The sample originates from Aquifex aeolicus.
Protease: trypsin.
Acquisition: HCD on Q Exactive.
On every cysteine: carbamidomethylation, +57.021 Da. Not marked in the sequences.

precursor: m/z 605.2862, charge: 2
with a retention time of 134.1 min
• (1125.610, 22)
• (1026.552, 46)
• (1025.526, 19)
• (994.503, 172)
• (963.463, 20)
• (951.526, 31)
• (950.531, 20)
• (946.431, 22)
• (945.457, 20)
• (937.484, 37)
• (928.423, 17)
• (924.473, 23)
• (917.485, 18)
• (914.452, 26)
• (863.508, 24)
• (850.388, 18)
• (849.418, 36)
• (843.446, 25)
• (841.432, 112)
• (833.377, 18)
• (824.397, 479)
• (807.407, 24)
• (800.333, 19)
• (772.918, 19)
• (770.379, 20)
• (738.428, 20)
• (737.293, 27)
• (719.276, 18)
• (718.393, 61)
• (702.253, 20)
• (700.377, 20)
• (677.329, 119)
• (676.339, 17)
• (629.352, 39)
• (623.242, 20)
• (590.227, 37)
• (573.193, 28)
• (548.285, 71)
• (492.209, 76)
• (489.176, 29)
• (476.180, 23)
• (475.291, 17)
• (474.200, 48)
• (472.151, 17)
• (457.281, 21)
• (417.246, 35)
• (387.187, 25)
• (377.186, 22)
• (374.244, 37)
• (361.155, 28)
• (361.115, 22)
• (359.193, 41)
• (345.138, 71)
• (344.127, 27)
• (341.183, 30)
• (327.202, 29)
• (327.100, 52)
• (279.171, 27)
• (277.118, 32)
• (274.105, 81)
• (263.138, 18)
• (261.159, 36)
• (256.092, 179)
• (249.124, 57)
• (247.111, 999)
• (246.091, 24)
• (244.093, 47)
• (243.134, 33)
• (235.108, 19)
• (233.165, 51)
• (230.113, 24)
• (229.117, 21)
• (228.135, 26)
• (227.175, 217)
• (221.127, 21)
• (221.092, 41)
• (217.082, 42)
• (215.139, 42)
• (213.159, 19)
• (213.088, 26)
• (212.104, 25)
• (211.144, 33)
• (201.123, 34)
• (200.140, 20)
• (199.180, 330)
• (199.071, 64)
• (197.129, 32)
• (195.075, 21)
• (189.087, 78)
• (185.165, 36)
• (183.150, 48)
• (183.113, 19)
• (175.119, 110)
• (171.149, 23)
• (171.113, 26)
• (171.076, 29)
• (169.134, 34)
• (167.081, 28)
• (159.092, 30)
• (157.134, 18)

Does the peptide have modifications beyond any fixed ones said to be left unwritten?
No, there is none to report.

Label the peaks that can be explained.
247.11: y2 +PM, 361.16: y3 +N, 227.18: b2 +LL, 374.24: b3 +F, 475.29: b4 +T, 849.42: b7 +QDM, 963.46: b8 +N, 344.13: y3-NH3, 457.28: b4-H2O, 945.46: b8-H2O, 946.43: b8-NH3, 199.18: a2, 345.14: int TQD, 361.12: int DMN, 476.18: int TQDM, 489.18: int QDMN, 492.21: int FTQD

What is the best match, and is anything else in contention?
LLFTQDMNPM (confidence 98%)